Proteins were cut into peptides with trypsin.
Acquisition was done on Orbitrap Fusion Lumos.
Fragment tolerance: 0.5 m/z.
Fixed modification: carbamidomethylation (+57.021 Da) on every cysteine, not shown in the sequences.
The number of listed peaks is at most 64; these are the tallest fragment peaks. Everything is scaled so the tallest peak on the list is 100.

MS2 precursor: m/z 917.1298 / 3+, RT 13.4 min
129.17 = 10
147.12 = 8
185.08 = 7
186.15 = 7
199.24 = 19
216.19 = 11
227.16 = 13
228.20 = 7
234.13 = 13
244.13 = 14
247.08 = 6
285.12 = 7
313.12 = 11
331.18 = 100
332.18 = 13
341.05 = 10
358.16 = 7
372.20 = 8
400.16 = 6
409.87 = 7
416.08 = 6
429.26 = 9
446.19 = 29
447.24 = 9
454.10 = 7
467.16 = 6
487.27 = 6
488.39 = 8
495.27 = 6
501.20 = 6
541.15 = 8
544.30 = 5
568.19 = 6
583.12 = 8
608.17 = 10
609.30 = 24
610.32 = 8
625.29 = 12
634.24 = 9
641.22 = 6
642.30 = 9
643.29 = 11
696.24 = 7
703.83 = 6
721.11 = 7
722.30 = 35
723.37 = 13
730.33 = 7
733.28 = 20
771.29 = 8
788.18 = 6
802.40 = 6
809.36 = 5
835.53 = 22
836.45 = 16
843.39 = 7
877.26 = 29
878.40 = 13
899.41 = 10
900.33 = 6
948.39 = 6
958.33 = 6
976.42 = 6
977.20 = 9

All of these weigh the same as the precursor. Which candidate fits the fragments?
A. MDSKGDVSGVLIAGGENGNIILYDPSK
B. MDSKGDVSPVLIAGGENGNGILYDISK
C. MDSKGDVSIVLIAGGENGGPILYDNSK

A (MDSKGDVSGVLIAGGENGNIILYDPSK). The matched b and y ions number 15 for A, 8 for B and 7 for C.

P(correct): 99%
Fragment annotation: 147.12: y1+, 234.13: y2+, 331.18: y3+, 446.19: y4+, 609.30: y5+, 722.30: y6+, 247.08: b2+, 634.24: b6+, 733.28: b7+, 877.26: b9+, 976.42: b10+, 129.17: y1-H2O+, 216.19: y2-H2O+, 313.12: y3-H2O+, 429.26: y4-NH3+, 501.20: b5-H2O+, 802.40: b8-H2O+, 835.53: y7+ or b18-H2O++, 447.24: y4+ M+1, 610.32: y5+ M+1, 723.37: y6+ M+1, 878.40: b9+ M+1